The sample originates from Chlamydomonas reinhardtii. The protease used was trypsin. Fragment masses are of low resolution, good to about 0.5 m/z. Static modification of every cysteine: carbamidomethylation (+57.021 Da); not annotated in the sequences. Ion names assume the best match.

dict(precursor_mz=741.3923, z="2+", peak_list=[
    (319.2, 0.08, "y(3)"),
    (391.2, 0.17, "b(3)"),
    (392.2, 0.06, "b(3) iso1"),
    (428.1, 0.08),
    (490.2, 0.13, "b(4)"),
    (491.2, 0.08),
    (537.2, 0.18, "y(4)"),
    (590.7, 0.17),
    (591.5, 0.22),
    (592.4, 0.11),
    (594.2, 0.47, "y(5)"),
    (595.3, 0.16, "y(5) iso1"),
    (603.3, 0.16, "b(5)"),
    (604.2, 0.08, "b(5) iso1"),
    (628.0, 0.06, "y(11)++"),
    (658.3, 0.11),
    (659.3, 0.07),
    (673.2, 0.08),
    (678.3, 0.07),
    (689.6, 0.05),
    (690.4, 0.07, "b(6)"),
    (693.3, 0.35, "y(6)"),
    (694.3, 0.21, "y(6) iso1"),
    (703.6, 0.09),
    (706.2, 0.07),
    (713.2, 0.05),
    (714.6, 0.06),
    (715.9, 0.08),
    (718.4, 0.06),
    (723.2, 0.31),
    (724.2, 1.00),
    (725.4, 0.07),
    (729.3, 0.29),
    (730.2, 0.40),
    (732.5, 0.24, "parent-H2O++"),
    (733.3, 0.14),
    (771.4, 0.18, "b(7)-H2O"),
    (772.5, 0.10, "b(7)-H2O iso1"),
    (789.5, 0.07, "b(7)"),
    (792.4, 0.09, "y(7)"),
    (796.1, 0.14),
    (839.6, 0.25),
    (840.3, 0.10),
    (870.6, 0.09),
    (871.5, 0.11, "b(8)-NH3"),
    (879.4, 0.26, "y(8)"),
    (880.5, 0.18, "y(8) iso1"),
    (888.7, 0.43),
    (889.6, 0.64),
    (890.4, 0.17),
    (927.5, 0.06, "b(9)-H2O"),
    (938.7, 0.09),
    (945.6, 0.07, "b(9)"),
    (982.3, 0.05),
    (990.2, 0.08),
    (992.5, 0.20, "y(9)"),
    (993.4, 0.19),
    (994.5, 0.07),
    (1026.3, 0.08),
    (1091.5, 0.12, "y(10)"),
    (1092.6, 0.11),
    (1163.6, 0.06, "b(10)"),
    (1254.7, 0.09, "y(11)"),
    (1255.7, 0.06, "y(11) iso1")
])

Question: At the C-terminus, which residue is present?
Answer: R, arginine.

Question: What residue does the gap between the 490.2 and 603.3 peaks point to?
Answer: The interval measures 113.1 and matches leucine or isoleucine (L/I), residue mass 113.1.

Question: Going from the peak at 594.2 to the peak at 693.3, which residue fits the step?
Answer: For a gap of 99.1, the match is valine (V), with residue mass 99.1.

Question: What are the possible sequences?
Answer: NLYVISVVGW(diox)GSR
Confidence in the match: fairly confident, 90%

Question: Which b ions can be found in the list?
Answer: b3, b4, b5, b6, b7, b9 and b10.

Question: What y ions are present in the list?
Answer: y3, y4, y5, y6, y7, y8, y9, y10 and y11.

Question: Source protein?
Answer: Uncharacterized protein (CHLRE_04g211800v5, A8J9W0), residues 36 to 48.